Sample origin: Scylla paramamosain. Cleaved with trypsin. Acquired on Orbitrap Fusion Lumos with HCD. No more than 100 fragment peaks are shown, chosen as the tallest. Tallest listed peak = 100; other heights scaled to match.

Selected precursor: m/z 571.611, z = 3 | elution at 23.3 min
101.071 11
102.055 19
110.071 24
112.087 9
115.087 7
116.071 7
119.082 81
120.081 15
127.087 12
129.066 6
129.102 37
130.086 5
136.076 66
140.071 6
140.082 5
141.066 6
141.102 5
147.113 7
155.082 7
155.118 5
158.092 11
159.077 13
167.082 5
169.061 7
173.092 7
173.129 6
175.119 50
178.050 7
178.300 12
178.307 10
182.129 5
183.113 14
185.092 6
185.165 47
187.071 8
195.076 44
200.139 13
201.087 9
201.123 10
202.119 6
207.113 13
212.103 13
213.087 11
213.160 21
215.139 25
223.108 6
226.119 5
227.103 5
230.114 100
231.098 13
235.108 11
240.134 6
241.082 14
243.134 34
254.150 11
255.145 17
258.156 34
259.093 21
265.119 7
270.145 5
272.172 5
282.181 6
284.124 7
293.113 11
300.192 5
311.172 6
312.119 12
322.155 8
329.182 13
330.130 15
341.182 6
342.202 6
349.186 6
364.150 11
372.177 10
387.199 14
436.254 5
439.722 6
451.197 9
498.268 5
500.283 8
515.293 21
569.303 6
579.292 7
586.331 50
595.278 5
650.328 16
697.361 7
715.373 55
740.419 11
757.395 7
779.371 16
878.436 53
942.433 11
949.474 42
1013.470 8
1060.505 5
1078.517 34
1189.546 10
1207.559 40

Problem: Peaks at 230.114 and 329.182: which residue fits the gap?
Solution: The separation is 99.068, consistent with valine (V) at residue mass 99.068.

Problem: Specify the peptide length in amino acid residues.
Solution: 14 amino acid residues.

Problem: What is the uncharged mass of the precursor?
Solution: 1711.811 Da, found by subtracting 1.00728 from the m/z and multiplying the difference by 3.

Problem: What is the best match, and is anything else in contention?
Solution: {"TQVIEEAYEAKEM[+15.9949]R": 0.99}

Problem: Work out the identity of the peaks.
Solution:
175.119	y1
322.155	y2
451.197	y3
579.292	y4
650.328	y5
779.371	y6
942.433	y7
1013.470	y8
230.114	b2
329.182	b3
158.092	y1-NH3
258.156	y2-CH4SO
387.199	y3-CH4SO
515.293	y4-CH4SO
586.331	y5-CH4SO
715.373	y6-CH4SO
878.436	y7-CH4SO
949.474	y8-CH4SO
1078.517	y9-CH4SO
1207.559	y10-CH4SO
212.103	b2-H2O
213.087	b2-NH3
311.172	b3-H2O
202.119	a2
312.119	int EEA-H2O
330.130	int EEA
342.202	int VIE
364.150	int EAY
372.177	int IEE
101.071	imm. Q
102.055	imm. E
112.087	imm. R-NH3
136.076	imm. Y

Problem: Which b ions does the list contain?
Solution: b2 and b3.